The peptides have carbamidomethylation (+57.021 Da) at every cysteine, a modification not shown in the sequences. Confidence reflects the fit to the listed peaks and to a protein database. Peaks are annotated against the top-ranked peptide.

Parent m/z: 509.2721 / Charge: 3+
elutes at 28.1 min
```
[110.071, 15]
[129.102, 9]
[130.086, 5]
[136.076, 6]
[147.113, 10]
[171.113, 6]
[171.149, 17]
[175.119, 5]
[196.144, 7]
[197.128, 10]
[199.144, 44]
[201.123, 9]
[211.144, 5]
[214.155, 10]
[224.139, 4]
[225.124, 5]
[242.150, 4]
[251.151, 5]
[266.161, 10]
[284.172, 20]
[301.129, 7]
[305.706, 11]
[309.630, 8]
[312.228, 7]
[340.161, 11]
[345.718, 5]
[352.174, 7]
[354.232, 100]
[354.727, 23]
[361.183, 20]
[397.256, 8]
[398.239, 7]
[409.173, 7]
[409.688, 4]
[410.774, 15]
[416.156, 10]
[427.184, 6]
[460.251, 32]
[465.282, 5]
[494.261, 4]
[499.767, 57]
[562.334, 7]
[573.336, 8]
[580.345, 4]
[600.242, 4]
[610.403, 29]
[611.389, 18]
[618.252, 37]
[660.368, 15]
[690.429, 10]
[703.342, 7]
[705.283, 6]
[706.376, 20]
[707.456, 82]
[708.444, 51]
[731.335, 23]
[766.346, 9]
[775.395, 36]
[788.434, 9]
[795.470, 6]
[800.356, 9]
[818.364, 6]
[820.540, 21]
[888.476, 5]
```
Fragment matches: 147.113 y1, 284.172 y2, 397.256 y3, 611.389 y5, 708.444 y6, 354.727 y6(2+), 795.470 y7, 398.239 y7(2+), 340.161 b3, 618.252 b5, 309.630 b5(2+), 731.335 b6, 818.364 b7, 409.688 b7(2+), 129.102 y1-H2O, 130.086 y1-NH3, 266.161 y2-H2O, 690.429 y6-H2O, 345.718 y6-H2O(2+), 600.242 b5-H2O, 800.356 b7-H2O, 703.342 a6, 416.156 internal-HYD, 465.282 internal-TLLH, 562.334 internal-PTLLH, 110.071 imm(H), 136.076 imm(Y)
Hits:
* TTHYDISPTLLHK (confidence 0.99)
PTMs: none
Molecular formula: C69H108N18O21
Calculated mass: 1524.7936 Da
Precursor mass error: +0.5 ppm
Matched intensity: 34%
Backbone bonds with an ion: 8 of 12
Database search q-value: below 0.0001
Residues whose order the peaks leave open: T1-H3, Y4-D5, T9-L10
Likely also present: QLDSIVGER, 2+, precursor 508.77. Ions: 175.119 y1, 242.150 b2, 361.183 y3, 460.251 y4, 573.336 y5, 660.368 y6, 775.395 y7, 888.476 y8

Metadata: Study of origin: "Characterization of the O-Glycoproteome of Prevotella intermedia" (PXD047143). Organism(s): Prevotella intermedia ATCC 25611 = DSM 20706. Sample details: strain: ATCC 25611. The proteins were cleaved with trypsin. The peptides were measured on Orbitrap Fusion Lumos.